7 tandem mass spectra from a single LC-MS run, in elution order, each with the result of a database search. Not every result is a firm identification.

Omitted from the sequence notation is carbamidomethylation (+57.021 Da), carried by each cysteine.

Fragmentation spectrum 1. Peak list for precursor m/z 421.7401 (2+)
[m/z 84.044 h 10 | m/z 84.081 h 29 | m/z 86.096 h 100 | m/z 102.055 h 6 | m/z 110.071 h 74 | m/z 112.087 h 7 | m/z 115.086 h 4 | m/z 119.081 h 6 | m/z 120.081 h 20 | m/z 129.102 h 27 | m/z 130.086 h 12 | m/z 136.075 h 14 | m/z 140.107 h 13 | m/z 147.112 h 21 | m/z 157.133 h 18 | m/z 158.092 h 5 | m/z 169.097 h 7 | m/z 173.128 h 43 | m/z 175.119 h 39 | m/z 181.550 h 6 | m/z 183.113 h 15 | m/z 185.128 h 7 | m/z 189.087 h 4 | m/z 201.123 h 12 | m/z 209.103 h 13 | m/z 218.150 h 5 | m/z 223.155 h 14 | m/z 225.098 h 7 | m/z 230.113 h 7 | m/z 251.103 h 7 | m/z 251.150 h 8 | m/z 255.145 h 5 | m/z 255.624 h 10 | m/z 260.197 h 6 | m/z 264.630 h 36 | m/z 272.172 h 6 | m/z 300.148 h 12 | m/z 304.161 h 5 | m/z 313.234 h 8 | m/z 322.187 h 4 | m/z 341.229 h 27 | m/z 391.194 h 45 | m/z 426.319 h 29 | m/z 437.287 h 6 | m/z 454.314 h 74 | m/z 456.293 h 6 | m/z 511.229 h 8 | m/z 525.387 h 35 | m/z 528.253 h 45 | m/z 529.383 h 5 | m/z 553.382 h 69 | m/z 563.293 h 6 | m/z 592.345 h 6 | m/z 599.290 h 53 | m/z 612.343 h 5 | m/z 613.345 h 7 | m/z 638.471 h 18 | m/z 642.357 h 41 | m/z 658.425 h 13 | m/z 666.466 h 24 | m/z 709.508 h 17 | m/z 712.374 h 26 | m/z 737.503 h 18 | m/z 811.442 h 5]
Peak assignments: 84.044 (imm. E-H2O); 86.096 (imm. L/I); 102.055 (imm. E); 112.087 (imm. R-NH3); 158.092 (y1-NH3); 173.128 (a2); 175.119 (y1); 183.113 (b2-H2O); 201.123 (b2); 255.145 (y2-NH3); 272.172 (y2); 456.293 (y3); 642.357 (y5)
Potential peptides:
1. SLGEK[Propionyl]PR - uncertain
Neutral mass: 841.466 Da

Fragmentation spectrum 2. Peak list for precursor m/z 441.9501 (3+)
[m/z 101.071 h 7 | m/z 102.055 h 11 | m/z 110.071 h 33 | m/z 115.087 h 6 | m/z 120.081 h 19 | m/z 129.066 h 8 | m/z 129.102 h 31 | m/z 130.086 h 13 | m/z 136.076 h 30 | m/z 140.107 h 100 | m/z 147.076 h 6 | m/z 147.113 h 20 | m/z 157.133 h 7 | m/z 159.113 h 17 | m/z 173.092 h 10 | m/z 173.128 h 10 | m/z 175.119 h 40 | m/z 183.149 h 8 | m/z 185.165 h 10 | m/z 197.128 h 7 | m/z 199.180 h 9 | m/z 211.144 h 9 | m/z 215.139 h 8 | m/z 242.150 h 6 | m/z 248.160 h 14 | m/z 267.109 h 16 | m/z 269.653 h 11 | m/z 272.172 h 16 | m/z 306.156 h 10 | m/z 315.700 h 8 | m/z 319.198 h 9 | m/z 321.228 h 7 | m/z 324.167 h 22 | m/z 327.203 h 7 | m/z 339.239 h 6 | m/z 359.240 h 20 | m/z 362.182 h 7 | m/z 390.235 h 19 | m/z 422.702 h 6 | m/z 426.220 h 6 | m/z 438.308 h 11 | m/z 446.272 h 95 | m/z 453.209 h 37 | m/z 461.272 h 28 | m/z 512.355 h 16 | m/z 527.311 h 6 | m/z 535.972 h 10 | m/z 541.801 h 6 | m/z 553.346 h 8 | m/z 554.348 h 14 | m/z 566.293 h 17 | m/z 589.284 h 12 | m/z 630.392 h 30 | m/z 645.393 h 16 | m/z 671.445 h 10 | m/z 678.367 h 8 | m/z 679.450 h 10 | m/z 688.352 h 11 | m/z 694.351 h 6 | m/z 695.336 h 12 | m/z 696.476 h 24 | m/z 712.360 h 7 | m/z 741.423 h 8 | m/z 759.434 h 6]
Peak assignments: 129.102 (y1-H2O); 130.086 (y1-NH3); 147.113 (y1); 211.144 (b4-NH3^2); 248.160 (y2); 319.198 (y3); 321.228 (b3-H2O); 339.239 (b3); 390.235 (y4); 438.308 (b4); 461.272 (y5); 645.393 (y6); 679.450 (b6)
Potential peptides:
1. KPLVGK[Propionyl]K[Propionyl]AAATK - probable
Molecular formula: C61H110N16O16 | Matched intensity: 19% | Neutral mass: 1322.828 Da | Residues the ladder does not order: K1-L3, G5-K6

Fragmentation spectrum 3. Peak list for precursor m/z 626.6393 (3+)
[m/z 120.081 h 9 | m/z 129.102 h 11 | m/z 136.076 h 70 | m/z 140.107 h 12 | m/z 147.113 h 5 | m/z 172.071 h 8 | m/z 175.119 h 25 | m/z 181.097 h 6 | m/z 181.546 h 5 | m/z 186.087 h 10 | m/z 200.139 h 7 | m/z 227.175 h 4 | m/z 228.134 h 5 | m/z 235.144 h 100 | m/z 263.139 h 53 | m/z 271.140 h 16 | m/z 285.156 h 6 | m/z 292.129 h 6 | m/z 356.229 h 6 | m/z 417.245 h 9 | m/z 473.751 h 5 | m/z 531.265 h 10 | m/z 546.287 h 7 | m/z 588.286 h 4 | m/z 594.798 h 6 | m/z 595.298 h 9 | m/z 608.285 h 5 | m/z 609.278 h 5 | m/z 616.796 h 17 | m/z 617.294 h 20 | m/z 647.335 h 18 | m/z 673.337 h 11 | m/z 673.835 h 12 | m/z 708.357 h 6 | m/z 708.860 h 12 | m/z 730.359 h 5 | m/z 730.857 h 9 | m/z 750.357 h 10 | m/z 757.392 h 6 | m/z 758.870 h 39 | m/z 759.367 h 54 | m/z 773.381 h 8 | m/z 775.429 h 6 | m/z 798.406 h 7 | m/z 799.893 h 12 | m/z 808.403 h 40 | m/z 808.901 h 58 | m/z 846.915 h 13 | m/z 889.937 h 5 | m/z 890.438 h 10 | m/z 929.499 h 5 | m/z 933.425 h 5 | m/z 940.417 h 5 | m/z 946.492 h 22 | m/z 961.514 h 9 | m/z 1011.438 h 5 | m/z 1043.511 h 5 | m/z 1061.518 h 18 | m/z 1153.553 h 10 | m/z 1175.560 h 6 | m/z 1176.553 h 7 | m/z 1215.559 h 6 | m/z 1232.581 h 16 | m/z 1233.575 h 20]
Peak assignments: 120.081 (imm. F); 175.119 (y1); 186.087 (b2); 594.798 (y9^2); 595.298 (y9^2 13C); 708.357 (y11^2); 708.860 (y11^2 13C); 933.425 (y7)
Potential peptides:
1. ANFENLAK[Propionyl]EKEQEDR selected as M+1 - outside chance
Neutral mass: 1876.896 Da (M+1 peak)

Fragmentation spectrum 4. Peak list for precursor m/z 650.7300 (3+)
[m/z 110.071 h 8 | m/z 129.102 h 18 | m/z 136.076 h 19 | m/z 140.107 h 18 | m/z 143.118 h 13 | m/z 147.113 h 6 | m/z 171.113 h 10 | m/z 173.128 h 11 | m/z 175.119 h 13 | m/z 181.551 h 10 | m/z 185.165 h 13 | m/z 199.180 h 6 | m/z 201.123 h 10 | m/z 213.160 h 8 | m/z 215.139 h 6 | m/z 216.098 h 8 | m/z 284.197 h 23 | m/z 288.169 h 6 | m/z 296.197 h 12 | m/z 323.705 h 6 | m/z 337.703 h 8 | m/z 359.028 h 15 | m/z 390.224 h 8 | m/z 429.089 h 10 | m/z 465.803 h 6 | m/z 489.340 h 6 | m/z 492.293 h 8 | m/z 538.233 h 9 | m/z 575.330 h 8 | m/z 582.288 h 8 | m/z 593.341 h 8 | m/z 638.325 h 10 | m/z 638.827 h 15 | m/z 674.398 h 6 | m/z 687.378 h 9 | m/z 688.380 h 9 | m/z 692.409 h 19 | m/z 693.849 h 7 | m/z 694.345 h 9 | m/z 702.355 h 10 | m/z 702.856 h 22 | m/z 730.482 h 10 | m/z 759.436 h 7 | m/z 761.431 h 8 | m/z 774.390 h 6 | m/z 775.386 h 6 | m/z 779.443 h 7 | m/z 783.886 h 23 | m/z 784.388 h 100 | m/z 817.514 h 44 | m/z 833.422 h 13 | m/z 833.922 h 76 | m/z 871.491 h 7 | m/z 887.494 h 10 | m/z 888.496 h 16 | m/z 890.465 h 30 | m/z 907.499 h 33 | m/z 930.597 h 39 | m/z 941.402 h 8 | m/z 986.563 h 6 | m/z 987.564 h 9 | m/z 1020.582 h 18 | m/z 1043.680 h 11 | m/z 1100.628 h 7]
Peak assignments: 110.071 (imm. H); 129.102 (y1-H2O); 147.113 (y1); 288.169 (b5-H2O^2); 337.703 (b6-H2O^2); 390.224 (b7^2); 465.803 (y8^2); 489.340 (y4); 492.293 (b4); 575.330 (b5-H2O); 593.341 (b5); 674.398 (b6-H2O); 692.409 (b6); 730.482 (y6); 761.431 (b7-H2O); 779.443 (b7); 817.514 (y7); 890.465 (b8-NH3); 907.499 (b8); 930.597 (y8); 1020.582 (b9); 1043.680 (y9)
Potential peptides:
1. HGIK[Propionyl]TVSQIISLQTLKK - probable
Molecular formula: C88H156N24O25 | Matched intensity: 34% | Neutral mass: 1949.168 Da | Residues the ladder does not order: H1-K4, L12-Q13, T14-K16

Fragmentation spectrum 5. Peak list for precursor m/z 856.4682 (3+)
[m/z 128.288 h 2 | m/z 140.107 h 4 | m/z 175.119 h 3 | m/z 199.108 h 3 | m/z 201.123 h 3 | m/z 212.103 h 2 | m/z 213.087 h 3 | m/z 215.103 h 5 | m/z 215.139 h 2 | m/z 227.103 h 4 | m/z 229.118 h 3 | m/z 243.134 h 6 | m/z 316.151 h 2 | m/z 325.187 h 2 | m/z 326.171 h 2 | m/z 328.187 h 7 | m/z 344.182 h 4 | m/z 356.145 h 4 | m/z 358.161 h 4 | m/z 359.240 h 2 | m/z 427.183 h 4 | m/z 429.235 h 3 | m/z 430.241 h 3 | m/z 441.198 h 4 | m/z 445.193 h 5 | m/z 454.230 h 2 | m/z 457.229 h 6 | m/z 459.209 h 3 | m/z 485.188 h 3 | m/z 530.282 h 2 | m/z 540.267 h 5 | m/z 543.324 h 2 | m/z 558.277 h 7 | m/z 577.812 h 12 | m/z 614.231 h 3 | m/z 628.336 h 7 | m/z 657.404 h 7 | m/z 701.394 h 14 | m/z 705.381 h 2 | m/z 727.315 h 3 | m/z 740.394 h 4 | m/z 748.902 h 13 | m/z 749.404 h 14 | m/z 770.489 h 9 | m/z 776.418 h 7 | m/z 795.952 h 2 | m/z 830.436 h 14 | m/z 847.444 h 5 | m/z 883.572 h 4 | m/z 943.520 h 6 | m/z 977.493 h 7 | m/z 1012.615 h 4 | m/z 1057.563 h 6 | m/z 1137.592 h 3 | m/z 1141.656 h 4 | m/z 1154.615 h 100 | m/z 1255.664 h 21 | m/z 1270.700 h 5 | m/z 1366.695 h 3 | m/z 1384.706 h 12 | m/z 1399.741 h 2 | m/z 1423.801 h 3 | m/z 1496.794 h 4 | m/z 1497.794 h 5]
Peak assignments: 201.123 (y2-NH3); 316.151 (y3-NH3); 795.952 (b15^2); 977.493 (y9)
Potential peptides:
1. ARGPGLEK[Propionyl]TGVAVNK[Propionyl]PAEFTVDAK - outside chance
2. ARGPGLEK[Propionyl]TGVAVNKPAEFTVDAK[Propionyl] - outside chance
3. ARGPGLEKTGVAVNK[Propionyl]PAEFTVDAK[Propionyl] - outside chance
The doubt is over which residue is modified.
Neutral mass: 2566.383 Da

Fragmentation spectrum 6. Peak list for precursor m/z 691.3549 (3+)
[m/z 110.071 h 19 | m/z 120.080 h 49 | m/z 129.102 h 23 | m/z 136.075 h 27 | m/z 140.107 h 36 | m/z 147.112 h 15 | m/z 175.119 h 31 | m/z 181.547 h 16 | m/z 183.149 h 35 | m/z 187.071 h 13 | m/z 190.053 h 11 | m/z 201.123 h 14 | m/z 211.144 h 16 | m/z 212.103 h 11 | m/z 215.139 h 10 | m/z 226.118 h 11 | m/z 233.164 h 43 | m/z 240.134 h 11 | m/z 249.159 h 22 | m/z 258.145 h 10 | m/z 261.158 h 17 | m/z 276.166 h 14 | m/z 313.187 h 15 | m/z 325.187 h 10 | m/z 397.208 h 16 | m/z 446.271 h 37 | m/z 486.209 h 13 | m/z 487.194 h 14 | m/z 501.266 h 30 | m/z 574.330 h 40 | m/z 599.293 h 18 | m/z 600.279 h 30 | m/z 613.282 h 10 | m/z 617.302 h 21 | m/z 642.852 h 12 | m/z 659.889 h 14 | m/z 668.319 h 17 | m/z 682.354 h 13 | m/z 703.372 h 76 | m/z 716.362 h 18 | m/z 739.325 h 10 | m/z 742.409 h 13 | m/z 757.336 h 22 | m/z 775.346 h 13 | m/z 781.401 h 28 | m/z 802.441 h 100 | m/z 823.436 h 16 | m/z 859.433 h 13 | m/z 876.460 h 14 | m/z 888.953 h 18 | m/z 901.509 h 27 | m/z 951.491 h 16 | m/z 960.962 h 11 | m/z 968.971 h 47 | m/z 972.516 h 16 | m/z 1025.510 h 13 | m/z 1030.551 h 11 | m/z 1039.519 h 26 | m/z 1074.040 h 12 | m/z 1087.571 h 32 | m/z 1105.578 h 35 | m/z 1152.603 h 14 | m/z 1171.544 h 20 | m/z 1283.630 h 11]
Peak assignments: 175.119 (y1); 276.166 (y2); 397.208 (int PLGE); 446.271 (y4); 574.330 (y5); 613.282 (b5-H2O); 703.372 (y6); 757.336 (b7-H2O); 775.346 (b7); 802.441 (y7); 901.509 (y8); 1030.551 (y9); 1087.571 (y10); 1171.544 (b11)
Potential peptides:
1. ESTEK[Propionyl]GSPLGEVVEQGITR - probable
Molecular formula: C87H146N24O34 | Matched intensity: 32% | Neutral mass: 2071.043 Da | Residues the ladder does not order: E1-S7, P8-L9, G16-I17

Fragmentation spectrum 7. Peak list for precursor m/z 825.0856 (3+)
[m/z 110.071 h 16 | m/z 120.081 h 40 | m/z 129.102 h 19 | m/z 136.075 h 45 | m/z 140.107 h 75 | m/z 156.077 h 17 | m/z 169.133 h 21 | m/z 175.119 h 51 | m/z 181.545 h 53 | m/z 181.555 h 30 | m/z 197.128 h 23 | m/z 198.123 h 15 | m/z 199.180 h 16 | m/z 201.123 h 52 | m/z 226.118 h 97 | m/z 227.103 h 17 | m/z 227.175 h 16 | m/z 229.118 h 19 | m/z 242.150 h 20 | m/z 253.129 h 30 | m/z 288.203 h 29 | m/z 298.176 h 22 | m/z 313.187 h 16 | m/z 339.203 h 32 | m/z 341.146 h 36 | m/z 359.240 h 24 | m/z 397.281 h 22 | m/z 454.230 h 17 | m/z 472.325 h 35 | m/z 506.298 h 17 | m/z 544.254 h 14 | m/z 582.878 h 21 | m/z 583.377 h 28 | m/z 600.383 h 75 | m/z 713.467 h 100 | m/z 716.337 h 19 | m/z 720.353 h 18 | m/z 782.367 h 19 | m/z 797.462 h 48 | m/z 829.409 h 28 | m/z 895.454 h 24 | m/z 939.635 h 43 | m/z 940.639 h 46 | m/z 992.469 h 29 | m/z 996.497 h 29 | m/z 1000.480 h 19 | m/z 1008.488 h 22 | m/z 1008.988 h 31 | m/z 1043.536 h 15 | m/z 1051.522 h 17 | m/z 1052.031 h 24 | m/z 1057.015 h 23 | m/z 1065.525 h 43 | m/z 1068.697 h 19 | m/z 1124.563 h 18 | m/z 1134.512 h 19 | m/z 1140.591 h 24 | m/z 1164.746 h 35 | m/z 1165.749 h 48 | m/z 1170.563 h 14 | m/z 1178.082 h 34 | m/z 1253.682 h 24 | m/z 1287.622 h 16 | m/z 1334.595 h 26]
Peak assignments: 110.071 (imm. H); 120.081 (imm. F); 156.077 (y1); 253.129 (y2); 397.281 (b3); 544.254 (y5); 716.337 (y7)
Potential peptides:
1. IVK[Propionyl]IWDMTPVVGCSLATGFSPH selected as M+2 - uncertain
Neutral mass: 2472.235 Da (M+2 peak)

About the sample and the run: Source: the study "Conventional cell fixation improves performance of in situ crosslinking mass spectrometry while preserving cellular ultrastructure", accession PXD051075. The study's record names Escherichia coli and Homo sapiens. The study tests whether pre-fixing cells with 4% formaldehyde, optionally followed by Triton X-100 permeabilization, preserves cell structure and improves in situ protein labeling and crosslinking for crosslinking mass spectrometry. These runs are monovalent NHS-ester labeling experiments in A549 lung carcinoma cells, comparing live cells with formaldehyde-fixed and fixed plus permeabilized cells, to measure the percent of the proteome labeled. The sample: strain: A549; material: cells; treatment: 4% formaldehyde fixation; dose: 1 mM labeling reagent; time: 30 min labeling; medium: Ham's F-12K with 10% FBS. Protease for the digest: trypsin. Precursors were fragmented using HCD; instrument: Orbitrap Eclipse.